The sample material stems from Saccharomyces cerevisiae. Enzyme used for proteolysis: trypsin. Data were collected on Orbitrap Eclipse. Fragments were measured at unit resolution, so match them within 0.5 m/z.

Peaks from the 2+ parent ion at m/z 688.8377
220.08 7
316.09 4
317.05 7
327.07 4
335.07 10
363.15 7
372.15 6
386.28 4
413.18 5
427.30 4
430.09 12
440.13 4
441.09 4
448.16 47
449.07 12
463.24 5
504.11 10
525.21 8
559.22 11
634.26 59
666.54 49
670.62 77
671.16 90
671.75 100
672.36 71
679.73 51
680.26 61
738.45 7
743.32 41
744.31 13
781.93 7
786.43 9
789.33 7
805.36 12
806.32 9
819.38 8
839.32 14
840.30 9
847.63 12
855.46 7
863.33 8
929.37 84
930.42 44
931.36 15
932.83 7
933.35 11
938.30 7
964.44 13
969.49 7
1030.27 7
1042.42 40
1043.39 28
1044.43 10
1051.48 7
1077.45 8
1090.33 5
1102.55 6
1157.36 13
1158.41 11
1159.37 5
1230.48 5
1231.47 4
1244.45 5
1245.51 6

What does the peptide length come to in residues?
A total of 12 residues.

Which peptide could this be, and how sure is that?
KAEETIAWLDSN
Reliability: 99%

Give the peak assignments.
y2 220.08
y3-H2O 317.05
y3 335.07
b7^2+ 372.15
y4-H2O or a4 430.09
b4-H2O 440.13
b4-NH3 441.09
y4 448.16
y4 M+1 449.07
b5 559.22
y5 634.26
prec-H2O^2+ 680.26
b7 743.32
b7 M+1 744.31
b8 929.37
b8 M+1 930.42
b9 1042.42
b9 M+1 1043.39
y11-H2O 1230.48
b11 1244.45

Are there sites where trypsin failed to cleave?
missed=1; after K1.

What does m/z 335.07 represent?
m/z 335.07 corresponds to y3, i.e. the last 3 residues (DSN), charge 1+.